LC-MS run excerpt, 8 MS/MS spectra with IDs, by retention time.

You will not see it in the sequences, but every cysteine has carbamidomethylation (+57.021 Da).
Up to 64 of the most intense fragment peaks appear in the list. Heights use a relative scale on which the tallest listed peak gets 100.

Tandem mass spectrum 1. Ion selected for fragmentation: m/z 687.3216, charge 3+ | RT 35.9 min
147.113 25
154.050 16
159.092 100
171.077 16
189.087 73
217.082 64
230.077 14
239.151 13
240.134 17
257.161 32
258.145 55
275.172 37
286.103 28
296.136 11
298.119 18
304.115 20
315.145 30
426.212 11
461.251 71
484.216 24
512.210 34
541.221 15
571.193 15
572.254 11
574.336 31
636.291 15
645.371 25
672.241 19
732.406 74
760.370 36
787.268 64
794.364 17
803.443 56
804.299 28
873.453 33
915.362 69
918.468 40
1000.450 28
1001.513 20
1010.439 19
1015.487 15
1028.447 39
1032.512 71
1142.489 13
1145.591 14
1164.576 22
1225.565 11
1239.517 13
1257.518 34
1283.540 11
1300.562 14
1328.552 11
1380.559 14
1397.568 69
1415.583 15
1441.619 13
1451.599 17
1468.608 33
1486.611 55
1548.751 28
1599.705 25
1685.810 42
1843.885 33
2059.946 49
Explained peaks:
y1: 147.11
y2: 275.17
y3: 461.25
y4: 574.34
y5: 645.37
y6: 732.41
y7: 803.44
y8: 918.47
y9: 1032.51
y10: 1145.59
y13: 1548.75
y14: 1685.81
y16: 1843.89
b2: 217.08
b3: 304.12
b5: 512.21
b6: 672.24
b7: 787.27
b8: 915.36
b9: 1028.45
b10: 1142.49
b11: 1257.52
b12: 1328.55
b13: 1415.58
b14: 1486.61
b15: 1599.71
y2-H2O: 257.16
y2-NH3: 258.15
y9-NH3: 1015.49
b3-H2O: 286.10
b9-H2O: 1010.44
b11-H2O: 1239.52
b13-H2O: 1397.57
b14-H2O: 1468.61
a2: 189.09
a5: 484.22
a9: 1000.45
a12: 1300.56
precursor: 2059.95
ND internal: 230.08
SAH internal: 296.14
WQ internal: 315.15
HCDK internal: 541.22
imm. W: 159.09
First choice: SESAHCDKINDASALWQK (firm)
Chemical formula: C86H134N26O31S | Measured neutral mass: 2058.943 Da

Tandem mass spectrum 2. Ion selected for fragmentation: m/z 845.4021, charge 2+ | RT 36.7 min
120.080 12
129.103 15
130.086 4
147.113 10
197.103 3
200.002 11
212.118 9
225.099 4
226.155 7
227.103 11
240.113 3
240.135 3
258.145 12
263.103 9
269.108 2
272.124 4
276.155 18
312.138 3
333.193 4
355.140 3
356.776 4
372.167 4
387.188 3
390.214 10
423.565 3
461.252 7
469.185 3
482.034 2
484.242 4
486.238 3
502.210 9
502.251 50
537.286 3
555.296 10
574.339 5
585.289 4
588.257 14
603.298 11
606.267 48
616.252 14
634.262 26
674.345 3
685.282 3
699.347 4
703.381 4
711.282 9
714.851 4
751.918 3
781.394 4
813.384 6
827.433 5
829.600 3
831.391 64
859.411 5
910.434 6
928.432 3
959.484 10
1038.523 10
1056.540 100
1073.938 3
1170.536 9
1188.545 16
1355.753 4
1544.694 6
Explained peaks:
y1: 147.11
y2: 276.16
y4: 502.25
y5: 603.30
y7: 831.39
y8: 959.48
y9: 1056.54
b2: 263.10
b5: 634.26
b7: 859.41
b10: 1188.55
y1-H2O: 129.10
y1-NH3: 130.09
y2-H2O: 258.15
y3-H2O: 387.19
y4-H2O: 484.24
y5-H2O: 585.29
y7-H2O: 813.38
y9-H2O: 1038.52
b5-H2O: 616.25
b10-H2O: 1170.54
a5: 606.27
SH-CO internal: 197.10
SH internal: 225.10
PK internal: 226.16
PE internal: 227.10
FSH internal: 372.17
PKPMT internal: 555.30
PMTPEE internal: 685.28
imm. F: 120.08
First choice: FDFSHPKPMTPEEK (firm)
Chemical formula: C77H112N18O23S | Measured neutral mass: 1688.790 Da

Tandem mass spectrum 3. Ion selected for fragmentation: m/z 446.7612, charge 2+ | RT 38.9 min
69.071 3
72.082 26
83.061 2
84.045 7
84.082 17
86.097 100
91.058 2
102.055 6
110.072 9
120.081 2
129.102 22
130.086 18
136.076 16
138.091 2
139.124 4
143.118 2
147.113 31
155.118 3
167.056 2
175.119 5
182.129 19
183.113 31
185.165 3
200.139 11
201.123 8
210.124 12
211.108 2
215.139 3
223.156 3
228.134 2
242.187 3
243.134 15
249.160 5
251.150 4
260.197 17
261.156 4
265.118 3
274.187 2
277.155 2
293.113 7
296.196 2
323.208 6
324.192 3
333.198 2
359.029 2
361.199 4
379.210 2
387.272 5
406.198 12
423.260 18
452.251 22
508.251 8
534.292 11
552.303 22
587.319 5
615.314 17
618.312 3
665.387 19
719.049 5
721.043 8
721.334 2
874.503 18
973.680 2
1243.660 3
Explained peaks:
y1: 147.11
y2: 260.20
y3: 423.26
y4: 552.30
y5: 665.39
y5²⁺: 333.20
b2: 228.13
y1-H2O: 129.10
y1-NH3: 130.09
y2-H2O: 242.19
y4-H2O: 534.29
b2-H2O: 210.12
b2-NH3: 211.11
b3-H2O: 323.21
b3-NH3: 324.19
b4-H2O: 452.25
b5-H2O: 615.31
a2: 200.14
IE-CO internal: 215.14
IE internal: 243.13
YL-CO internal: 249.16
EY-CO internal: 265.12
YL internal: 277.16
EY internal: 293.11
IEY internal: 406.20
imm. V: 72.08
imm. E-H2O: 84.05
imm. K-NH3: 84.08
imm. L/I: 86.10
imm. E: 102.06
imm. Y: 136.08
First choice: QVIEYLK (firm)
Chemical formula: C42H69N9O12 | Measured neutral mass: 891.508 Da

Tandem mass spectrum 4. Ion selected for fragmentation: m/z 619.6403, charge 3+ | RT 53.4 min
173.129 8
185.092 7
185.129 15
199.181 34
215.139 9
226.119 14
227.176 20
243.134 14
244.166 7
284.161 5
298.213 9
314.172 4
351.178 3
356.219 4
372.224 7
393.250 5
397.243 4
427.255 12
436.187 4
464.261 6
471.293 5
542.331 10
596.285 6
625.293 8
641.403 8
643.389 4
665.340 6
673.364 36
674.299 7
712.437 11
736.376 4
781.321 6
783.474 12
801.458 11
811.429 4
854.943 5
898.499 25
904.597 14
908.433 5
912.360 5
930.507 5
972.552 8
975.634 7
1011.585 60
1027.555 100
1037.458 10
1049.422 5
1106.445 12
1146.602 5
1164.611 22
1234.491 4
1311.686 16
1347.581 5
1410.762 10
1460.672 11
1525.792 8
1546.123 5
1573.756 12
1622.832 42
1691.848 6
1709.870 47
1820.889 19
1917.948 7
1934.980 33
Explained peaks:
y3: 436.19
y6: 781.32
y7: 912.36
y8: 1049.42
y9: 1106.45
y10: 1234.49
y11: 1347.58
y11²⁺: 674.30
y12: 1460.67
y13: 1573.76
b2: 185.09
b3: 284.16
b4: 397.24
First choice: SPVLIIQGHMDMVCEK (good)
Chemical formula: C79H133N21O24S3 | Measured neutral mass: 1855.899 Da

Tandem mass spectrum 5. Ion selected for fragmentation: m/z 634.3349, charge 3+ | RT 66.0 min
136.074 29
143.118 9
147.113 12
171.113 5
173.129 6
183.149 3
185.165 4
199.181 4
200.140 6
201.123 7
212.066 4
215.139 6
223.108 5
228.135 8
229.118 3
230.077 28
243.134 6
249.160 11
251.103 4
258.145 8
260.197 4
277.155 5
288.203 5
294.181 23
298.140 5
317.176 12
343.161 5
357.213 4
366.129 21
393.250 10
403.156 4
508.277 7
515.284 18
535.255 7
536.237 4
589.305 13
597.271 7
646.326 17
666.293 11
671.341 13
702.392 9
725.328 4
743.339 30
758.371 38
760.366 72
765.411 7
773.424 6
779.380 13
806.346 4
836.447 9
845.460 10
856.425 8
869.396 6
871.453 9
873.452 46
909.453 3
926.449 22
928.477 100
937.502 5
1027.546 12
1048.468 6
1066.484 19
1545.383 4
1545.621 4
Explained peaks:
y1: 147.11
y2: 294.18
y3: 393.25
y4: 508.28
y5: 671.34
y6: 758.37
y7: 871.45
y8: 928.48
y9: 1027.55
b3: 357.21
b5: 515.28
b5²⁺: 258.15
b6: 646.33
b7: 760.37
b8: 873.45
y2-NH3: 277.16
b7-NH3: 743.34
b8-NH3: 856.43
a8: 845.46
GL-CO internal: 143.12
GL internal: 171.11
LS-CO internal: 173.13
NL-CO internal: 200.14
LS internal: 201.12
SY-CO internal: 223.11
NL internal: 228.14
VE internal: 229.12
SY internal: 251.10
SYD internal: 366.13
imm. Y: 136.07
First choice: KVESAMNLVGLSYDVFK at M+1 (good)
Chemical formula: C86H138N20O26S | Measured neutral mass: 1899.983 Da (M+1 peak)
Probably mixed in: DNIFIMCLDK, 2+, precursor 634.80. Ions: b2 230.08, b3 343.16, y4 535.26, y5 666.29, y6 779.38, y7 926.45

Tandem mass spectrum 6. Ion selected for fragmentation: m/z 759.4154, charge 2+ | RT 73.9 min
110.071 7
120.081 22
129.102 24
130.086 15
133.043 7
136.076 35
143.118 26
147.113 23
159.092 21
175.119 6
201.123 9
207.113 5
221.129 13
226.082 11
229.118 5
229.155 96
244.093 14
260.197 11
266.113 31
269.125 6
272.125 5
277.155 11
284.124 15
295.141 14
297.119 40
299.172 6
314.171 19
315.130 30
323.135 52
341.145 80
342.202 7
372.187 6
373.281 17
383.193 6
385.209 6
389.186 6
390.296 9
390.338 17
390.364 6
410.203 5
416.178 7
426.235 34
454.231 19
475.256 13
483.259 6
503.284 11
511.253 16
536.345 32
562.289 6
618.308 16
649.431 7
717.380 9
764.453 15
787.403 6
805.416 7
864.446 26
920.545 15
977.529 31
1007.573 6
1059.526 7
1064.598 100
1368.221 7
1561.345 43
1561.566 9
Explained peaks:
y1: 147.11
y2: 260.20
y3: 373.28
y4: 536.35
y5: 649.43
y6: 764.45
y8: 920.55
y9: 1007.57
y10: 1064.60
b3: 284.12
b4: 341.15
b5: 454.23
b6: 511.25
y1-H2O: 129.10
y1-NH3: 130.09
b3-H2O: 266.11
b4-H2O: 323.14
a5: 426.24
a6: 483.26
DI-CO internal: 201.12
DI internal: 229.12
GVD internal: 272.13
IY internal: 277.16
GVDI internal: 385.21
imm. Y: 136.08
First choice: (pyro)-QATGIGSGVDIYLLK (firm)
Chemical formula: C69H112N16O22 | Measured neutral mass: 1516.816 Da

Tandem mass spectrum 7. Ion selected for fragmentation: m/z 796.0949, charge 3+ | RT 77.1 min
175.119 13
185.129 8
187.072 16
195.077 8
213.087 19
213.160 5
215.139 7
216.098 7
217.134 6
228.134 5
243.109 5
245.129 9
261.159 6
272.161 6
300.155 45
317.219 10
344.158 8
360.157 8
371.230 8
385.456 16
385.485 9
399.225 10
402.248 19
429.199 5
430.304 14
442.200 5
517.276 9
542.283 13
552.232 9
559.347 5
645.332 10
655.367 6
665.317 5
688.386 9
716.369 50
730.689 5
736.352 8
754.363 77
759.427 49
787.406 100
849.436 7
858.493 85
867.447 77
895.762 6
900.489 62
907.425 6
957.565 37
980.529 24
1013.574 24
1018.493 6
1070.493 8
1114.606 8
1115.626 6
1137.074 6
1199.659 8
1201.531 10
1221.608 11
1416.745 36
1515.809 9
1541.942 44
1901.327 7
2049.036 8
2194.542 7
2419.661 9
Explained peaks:
y1: 175.12
y3: 402.25
y4: 517.28
y5: 645.33
y6: 716.37
y7: 787.41
y8: 900.49
y9: 1013.57
y14: 1416.75
y15: 1515.81
b2: 187.07
b3: 300.16
b4: 399.23
a3: 272.16
a4: 371.23
DPF internal: 360.16
First choice: GELVLDPFVGSGTTLLAAQDLNR (firm)
Chemical formula: C105H172N28O35 | Measured neutral mass: 2385.263 Da

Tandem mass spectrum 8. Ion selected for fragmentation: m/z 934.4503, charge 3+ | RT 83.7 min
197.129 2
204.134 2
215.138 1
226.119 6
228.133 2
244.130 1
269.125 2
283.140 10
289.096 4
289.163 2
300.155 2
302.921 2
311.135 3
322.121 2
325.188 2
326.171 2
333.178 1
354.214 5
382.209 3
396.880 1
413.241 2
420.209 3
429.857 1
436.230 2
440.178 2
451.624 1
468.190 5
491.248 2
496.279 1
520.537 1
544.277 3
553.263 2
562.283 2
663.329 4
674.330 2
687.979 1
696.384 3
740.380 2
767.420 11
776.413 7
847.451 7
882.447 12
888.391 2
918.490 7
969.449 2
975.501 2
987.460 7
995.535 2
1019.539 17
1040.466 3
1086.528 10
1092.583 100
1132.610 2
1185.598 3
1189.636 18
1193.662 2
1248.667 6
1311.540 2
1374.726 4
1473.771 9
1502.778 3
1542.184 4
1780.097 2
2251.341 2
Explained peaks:
y3: 289.16
y4: 436.23
y6: 696.38
y7: 767.42
y8: 882.45
y9: 995.54
y10: 1092.58
y12: 1248.67
y14: 1473.77
b2: 289.10
b4-NH3: 468.19
b11-NH3: 1311.54
PV internal: 197.13
PQ internal: 226.12
PQG internal: 283.14
IAD internal: 300.16
PID internal: 326.17
PQGV internal: 382.21
PVIAD internal: 496.28
PIDAF internal: 544.28
First choice: QCPVIADNWEDPQGVPIDAFLFGGR (good)
Chemical formula: C126H185N33O38S | Measured neutral mass: 2800.329 Da
Probably mixed in: EAQELTTDVVVIGAGGAGLTAAITAASEGK, 3+, precursor 934.16. Ions: y2 204.13, y3 333.18, y4 420.21, y5 491.25, y6 562.28, y7 663.33, y8 776.41, y9 847.45, b8 888.39, y10 918.49, b9 987.46, y11 1019.54, b10 1086.53, b11 1185.60, y13 1189.64, y16 1374.73, y18 1502.78

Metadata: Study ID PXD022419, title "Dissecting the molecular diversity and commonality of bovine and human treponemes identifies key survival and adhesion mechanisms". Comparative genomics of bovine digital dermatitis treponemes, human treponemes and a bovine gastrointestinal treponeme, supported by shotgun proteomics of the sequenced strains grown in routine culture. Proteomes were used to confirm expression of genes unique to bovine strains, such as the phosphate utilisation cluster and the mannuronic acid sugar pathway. Sample details: organism: Treponema phagedenis; material: cell pellet. The sample was digested using trypsin. MS instrument: Q Exactive.